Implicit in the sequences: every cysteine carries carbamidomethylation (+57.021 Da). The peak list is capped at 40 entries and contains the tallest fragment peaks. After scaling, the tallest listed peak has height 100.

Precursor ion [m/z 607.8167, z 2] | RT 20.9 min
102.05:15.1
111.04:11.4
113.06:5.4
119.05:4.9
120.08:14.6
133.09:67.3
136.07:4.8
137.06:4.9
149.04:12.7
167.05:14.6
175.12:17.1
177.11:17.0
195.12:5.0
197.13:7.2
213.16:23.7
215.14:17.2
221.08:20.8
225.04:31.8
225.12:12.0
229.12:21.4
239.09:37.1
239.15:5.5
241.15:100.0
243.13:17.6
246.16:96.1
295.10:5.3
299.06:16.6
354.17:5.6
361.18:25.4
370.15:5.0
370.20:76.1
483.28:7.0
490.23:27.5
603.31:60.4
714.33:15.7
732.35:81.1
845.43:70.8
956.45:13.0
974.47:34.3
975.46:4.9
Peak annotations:
b2 241.15
y2 246.16
y6 732.35
b3 370.20
y7 845.43
y5 603.31
y8 974.47
y4 490.23
y3 361.18
a2 213.16
VE internal 229.12
EL internal 243.13
EL-CO internal 215.14
y1 175.12
y6-H2O 714.33
immonium E 102.05
EL-H2O internal 225.12
b4 483.28
Best candidate: [Formyl]-LVELELEDAR
P(correct): 85%
Other possibilities: something unlisted, probability 15%
Modified residues: formylation on the N-terminus; Precursor error: -0.2 ppm; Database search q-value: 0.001; Stretches of unproven order: L1-V2

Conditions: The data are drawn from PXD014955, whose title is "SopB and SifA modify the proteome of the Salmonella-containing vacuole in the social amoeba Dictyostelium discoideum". Species in the dataset: Dictyostelium discoideum and Salmonella enterica subsp. enterica serovar Typhimurium str. 14028S. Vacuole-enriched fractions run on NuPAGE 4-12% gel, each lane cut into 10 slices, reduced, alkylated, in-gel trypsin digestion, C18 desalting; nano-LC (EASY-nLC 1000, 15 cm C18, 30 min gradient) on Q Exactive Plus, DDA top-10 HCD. The sample: fraction: gel slice 2. The protease used was trypsin. Method used for fragmentation: HCD.